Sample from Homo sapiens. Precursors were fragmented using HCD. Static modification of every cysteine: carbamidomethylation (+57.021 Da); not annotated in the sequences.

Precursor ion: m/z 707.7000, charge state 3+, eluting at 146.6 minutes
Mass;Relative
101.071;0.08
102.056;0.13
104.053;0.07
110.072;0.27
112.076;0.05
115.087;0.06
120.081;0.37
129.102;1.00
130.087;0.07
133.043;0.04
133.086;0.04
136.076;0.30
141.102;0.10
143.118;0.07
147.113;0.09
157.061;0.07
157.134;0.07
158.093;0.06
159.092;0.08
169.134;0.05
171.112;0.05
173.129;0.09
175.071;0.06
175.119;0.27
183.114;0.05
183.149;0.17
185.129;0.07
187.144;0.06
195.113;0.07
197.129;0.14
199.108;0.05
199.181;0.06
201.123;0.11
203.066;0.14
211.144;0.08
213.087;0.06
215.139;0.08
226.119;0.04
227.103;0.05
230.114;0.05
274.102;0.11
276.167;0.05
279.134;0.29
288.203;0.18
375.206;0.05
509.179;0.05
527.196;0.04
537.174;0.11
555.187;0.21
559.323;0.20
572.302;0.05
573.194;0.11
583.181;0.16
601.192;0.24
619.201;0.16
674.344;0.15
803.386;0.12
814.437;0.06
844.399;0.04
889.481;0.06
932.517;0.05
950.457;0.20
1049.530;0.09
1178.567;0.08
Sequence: KVTQDELKEVFEDAAEIR as its M+1 isotope
Confidence: 0.90
Molecular formula: C92H150N24O33 | Cleavages seen: 10 of 17 | Observed mass: 2120.078 Da (M+1 peak) | Residues whose order the peaks leave open: K1-D5, E6-L7, A14-E16
Peak annotations: 175.119 y1 | 288.203 y2 | 559.323 y5 | 674.344 y6 | 803.386 y7 | 950.457 y8 | 1049.530 y9 | 1178.567 y10 | 572.302 b5 | 814.437 b7 | 158.093 y1-17 | 211.144 b2-17 | 101.071 imm. Q | 102.056 imm. E | 120.081 imm. F